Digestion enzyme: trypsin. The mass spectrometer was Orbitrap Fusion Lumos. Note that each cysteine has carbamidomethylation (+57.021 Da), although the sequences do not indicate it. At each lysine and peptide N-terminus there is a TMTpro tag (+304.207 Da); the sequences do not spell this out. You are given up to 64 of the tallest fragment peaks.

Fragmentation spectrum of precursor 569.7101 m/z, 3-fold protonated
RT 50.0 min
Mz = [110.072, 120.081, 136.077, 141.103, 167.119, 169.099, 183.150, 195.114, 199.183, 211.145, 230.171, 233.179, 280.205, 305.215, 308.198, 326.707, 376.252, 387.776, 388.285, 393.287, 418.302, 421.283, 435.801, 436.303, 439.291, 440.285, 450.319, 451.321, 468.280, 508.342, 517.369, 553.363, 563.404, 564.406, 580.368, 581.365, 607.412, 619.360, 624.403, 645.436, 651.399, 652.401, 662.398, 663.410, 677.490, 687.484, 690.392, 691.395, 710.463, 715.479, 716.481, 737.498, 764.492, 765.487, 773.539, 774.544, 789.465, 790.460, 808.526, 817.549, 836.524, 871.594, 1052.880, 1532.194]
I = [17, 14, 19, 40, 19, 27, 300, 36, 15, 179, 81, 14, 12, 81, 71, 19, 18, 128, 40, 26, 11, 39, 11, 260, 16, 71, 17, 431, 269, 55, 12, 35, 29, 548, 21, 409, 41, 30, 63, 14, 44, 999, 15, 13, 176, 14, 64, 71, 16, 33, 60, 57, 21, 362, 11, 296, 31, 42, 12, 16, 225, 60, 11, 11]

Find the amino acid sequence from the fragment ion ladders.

Neutral mass 1706.108 Da (precursor m/z 569.7101, 3+).

y ions: C-terminus first, starting mass water plus a proton (19.018):
y1 451.321: +432.303 = K(+304.21)
y2 564.406: +113.085 = L/I
y3 677.490: +113.084 = L/I
y4 774.544: +97.054 = P
y5 871.594: +97.050 = P
Remaining mass between the last y ion and MH+: 835.52 = a gap of unknown composition

b ions in order from the N-terminus, measured from a proton (1.007):
b1 468.280: +467.273 = Y with the terminal +304.21
b2 581.365: +113.085 = L/I
b3 652.401: +71.036 = A
b4 765.487: +113.086 = L/I
b5 836.524: +71.037 = A

matched_peptide = YLAIAPPIIK; calculated_mass = 1706.099 Da. The mass differences alone cannot distinguish L from I.

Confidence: 99%
Peak identities: b3 (652.40), y2 (564.41), y1 (451.32), b2 (581.37), b4 (765.49), internal PI-CO (183.15), y4 (774.54), b1 (468.28), y5++ (436.30), b5 (836.52), internal PI (211.15), y3 (677.49), y4++ (387.78), intact tag (305.22), internal PPI (308.20), a1 (440.29), a3 (624.40), y5 (871.59), internal AP-CO (141.10), internal PPII (421.28), internal PP (195.11), internal AP (169.10), internal PP-CO (167.12), Y immonium (136.08), a5 (808.53)
Further peaks fit a co-eluting peptide: AWGAVVPLVGK, charge 3, m/z 569.03; its peaks: y2 (508.34), y3 (607.41), b4 (690.39), b5 (789.47), y5 (817.55)